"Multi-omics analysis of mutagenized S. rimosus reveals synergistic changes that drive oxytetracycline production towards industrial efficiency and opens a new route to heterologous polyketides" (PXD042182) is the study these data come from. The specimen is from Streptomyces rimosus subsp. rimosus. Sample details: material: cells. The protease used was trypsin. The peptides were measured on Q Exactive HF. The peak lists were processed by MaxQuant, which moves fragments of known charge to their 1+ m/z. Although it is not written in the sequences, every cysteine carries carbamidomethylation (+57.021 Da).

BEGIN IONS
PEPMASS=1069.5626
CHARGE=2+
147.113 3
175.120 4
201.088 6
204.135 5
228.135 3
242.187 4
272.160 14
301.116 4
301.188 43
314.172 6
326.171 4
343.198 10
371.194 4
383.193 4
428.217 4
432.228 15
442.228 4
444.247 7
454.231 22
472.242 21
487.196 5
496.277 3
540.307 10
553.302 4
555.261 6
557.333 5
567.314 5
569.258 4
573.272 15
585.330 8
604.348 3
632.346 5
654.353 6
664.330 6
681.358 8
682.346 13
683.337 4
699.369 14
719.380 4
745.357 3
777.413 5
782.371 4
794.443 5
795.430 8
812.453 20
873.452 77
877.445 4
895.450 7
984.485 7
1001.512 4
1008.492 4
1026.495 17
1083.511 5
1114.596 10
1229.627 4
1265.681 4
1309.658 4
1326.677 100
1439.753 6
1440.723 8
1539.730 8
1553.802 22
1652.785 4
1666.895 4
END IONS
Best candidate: TGLAEINLPDLQPGSSIMPGK
Confidence: secure
Elemental formula: C93H156N24O31S
Calculated monoisotopic mass: 2137.1089 Da
Error: +0.8 ppm
Backbone bonds with an ion: 16 of 20
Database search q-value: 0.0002
Protein match: Fumarate hydratase class II (fumC, A0ABY3YZL9)
Organism: Streptomyces rimosus
Precursor neutral mass: 2137.111 Da
Fragment assignments: 147.113 = y1+ | 201.088 = internal AE | 204.135 = y2+ | 228.135 = internal IN | 272.160 = b3+ | 301.188 = y3+ | 314.172 = internal LAE | 326.171 = internal LPD | 343.198 = b4+ | 371.194 = internal GLAE | 428.217 = internal AEIN | 432.228 = y4+ | 442.228 = internal PGSSI | 444.247 = a5+ | 454.231 = b5-H2O+ | 472.242 = b5+ | 557.333 = a6+ | 567.314 = b6-H2O+ | 573.272 = internal PGSSIM | 585.330 = b6+ | 632.346 = y6+ | 681.358 = b7-H2O+ | 682.346 = b7-NH3+ | 699.369 = b7+ | 719.380 = y7+ | 777.413 = y15++ | 794.443 = b8-H2O+ | 795.430 = b8-NH3+ | 812.453 = b8+ | 873.452 = y9+ | 984.485 = y10-NH3+ | 1001.512 = y10+ | 1114.596 = y11+ | 1229.627 = y12+ | 1265.681 = b12+ | 1309.658 = y13-NH3+ | 1326.677 = y13+ | 1439.753 = y14+ | 1553.802 = y15+ | 1666.895 = y16+